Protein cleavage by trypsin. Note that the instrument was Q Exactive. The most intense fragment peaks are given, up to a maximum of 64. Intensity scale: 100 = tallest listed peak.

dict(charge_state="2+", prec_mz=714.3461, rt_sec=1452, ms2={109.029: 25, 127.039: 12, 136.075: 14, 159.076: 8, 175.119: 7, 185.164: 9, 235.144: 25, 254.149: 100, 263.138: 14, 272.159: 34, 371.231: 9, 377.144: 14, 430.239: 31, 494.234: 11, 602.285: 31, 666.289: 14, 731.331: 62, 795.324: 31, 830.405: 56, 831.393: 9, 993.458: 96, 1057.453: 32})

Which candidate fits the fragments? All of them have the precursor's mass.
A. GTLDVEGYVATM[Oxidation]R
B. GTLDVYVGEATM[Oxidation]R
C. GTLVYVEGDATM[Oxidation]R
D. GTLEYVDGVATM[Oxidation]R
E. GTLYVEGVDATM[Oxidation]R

C fits best. Ion types: b and y; matched: 4 for A, 4 for B, 8 for C, 4 for D and 5 for E.

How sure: confident, 99%
Ions assigned: y1 = 175.119 | y4 = 494.234 | y6 = 666.289 | y7 = 795.324 | y9 = 1057.453 | b2 = 159.076 | b3 = 272.159 | b4 = 371.231 | y4-CH4SO = 430.239 | y6-CH4SO = 602.285 | y7-CH4SO = 731.331 | y9-CH4SO = 993.458 | b3-H2O = 254.149 | int(VY-CO) = 235.144 | int(VY) = 263.138 | immonium Y = 136.075